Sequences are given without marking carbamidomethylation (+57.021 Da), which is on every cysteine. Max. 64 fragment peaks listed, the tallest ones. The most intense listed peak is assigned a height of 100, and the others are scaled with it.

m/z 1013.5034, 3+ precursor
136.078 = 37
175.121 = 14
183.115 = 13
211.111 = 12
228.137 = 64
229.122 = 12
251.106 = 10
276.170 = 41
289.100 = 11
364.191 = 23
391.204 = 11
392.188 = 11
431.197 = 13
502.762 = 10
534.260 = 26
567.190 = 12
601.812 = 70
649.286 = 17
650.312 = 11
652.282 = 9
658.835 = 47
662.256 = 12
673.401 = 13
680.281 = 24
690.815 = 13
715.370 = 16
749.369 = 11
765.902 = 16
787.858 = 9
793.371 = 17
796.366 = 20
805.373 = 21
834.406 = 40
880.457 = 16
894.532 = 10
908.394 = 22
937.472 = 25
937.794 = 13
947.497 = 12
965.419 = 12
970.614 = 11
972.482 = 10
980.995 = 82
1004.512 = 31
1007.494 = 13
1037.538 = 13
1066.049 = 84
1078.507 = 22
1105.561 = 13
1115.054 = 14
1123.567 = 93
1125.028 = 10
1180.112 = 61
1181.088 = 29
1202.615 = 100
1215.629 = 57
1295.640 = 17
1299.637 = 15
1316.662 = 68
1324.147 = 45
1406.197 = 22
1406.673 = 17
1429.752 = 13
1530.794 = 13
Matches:
* LN[+0.9840]YGCALDGISNTQTINPTGLGKDEETR (moderate, 75%)
* other (very weak, 25%)
Measured neutral mass: 3037.488 Da
Peaks accounted for: 136.078 is Imm-Y, 175.121 is y1, 211.111 is b2-H2O, 228.137 is int IN, 229.122 is b2, 276.170 is y2, 289.100 is int GCA, 364.191 is a3, 392.188 is b3, 431.197 is b4-H2O, 502.762 is y9++, 534.260 is y4, 601.812 is y11++, 649.286 is y5, 652.282 is a6, 658.835 is y12++, 680.281 is b6, 715.370 is y13++, 765.902 is y14++, 793.371 is b7, 834.406 is y7, 880.457 is y16++, 908.394 is b8, 937.472 is y17++, 947.497 is y8, 965.419 is b9, 972.482 is y18-NH3++, 980.995 is y18++, 1004.512 is y9, 1007.494 is parent-H2O+++, 1037.538 is y19++, 1066.049 is y20++, 1078.507 is b10, 1105.561 is y10, 1115.054 is y21-NH3++, 1123.567 is y21++, 1180.112 is y22++, 1202.615 is y11, 1215.629 is y23++, 1295.640 is y24++, 1299.637 is y12-NH3, 1316.662 is y12, 1324.147 is y25++, 1429.752 is y13, 1530.794 is y14

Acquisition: Recorded for this sample: material: bacterial cells; medium: meat simulation medium; time: exponential growth phase. Proteins were cut into peptides with trypsin. Fragmentation was carried out by HCD, with Q Exactive HF-X as the instrument.